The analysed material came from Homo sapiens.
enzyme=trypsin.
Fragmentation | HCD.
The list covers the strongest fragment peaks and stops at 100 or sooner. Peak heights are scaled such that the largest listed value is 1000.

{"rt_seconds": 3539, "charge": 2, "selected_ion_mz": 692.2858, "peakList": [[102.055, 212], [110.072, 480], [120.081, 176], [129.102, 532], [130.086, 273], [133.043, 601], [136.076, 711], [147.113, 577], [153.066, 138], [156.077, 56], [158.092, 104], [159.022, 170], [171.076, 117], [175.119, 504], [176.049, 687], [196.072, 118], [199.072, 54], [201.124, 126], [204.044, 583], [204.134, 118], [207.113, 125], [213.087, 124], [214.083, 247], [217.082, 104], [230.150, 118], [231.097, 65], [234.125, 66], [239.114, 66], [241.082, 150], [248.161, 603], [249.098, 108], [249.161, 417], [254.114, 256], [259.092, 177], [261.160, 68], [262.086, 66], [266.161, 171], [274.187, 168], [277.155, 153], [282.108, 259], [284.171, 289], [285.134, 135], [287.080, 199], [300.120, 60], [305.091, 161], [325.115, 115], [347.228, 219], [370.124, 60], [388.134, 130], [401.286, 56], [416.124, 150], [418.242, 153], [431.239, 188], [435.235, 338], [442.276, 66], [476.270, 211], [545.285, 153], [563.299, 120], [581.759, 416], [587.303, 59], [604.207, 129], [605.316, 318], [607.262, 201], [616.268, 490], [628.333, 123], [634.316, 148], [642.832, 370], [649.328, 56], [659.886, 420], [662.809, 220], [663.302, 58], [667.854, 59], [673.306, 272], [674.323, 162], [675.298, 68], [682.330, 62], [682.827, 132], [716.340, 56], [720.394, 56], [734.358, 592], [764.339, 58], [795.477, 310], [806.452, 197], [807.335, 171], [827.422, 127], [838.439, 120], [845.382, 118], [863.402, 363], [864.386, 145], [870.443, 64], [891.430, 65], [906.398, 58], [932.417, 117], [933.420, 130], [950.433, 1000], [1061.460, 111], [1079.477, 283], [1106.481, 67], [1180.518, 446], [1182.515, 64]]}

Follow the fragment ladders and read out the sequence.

Precursor (2+) at m/z 692.2858: neutral mass 1382.557 Da.

y ladder from the C-terminus, baseline water + proton = 19.018:
y1 147.113: +128.095 = K
y2 248.161: +101.048 = T
y3 347.228: +99.067 = V
y4 476.270: +129.042 = E
y5 605.316: +129.046 = E
y6 734.358: +129.042 = E
y7 863.402: +129.044 = E
y8 950.433: +87.031 = S
y9 1079.477: +129.044 = E
y10 1180.518: +101.041 = T
Final y -> MH+: 203.05 = C(+57.02) with the terminal +43.01

b series, N-terminal end first, starting from the mass of a proton (1.007):
b1 204.044: +203.037 = C(+57.02) with the terminal +43.01
b2 305.091: +101.047 = T

Peptide: [Carbamyl]-C[Carbamidomethyl]TESEEEEVTK | calculated mass: 1382.551 Da.

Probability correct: 99%
Ions assigned: {"y8+": 950.433, "a1+": 176.049, "y2+": 248.161, "immonium C(cam)": 133.043, "y6+": 734.358, "b1+": 204.044, "y1+": 147.113, "y1-H2O+": 129.102, "y10+": 1180.518, "y10-H2O++": 581.759, "y7+": 863.402, "y5+": 605.316, "y9+": 1079.477, "y1-NH3+": 130.086, "y3+": 347.228, "immonium E": 102.055, "y4+": 476.270, "b2-H2O+": 287.080, "b2+": 305.091, "b3-H2O+": 416.124, "internal EEE": 388.134, "y8-H2O+ iso1": 933.420, "y2-H2O+": 230.150, "y8-H2O+": 932.417, "y9-H2O+": 1061.460, "internal EEE-H2O": 370.124, "y5-H2O+": 587.303}